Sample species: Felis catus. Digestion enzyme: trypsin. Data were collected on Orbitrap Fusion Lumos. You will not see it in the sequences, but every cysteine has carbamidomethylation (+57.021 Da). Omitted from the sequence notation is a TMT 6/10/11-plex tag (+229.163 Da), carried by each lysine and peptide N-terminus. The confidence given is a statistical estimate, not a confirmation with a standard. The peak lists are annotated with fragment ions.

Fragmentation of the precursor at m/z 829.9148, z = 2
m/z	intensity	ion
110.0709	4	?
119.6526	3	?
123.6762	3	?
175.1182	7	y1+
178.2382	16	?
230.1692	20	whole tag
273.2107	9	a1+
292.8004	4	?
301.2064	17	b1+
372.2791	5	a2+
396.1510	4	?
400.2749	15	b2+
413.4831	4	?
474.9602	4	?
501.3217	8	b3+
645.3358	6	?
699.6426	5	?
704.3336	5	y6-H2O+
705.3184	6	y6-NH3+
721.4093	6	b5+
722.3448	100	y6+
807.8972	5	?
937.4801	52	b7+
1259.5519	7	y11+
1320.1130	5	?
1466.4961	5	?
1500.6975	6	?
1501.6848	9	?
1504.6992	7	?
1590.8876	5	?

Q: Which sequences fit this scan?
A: AVTGYTDPYTGER (near certain)

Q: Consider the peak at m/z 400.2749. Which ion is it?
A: It is b2+ at m/z 400.2749: the first 2 residues (AV), charge 1+.

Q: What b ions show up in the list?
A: b1, b2, b3, b5 and b7.

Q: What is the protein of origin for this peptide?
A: Epiplakin 1 (EPPK1, A0ABI7VST6), residues 2310 to 2322.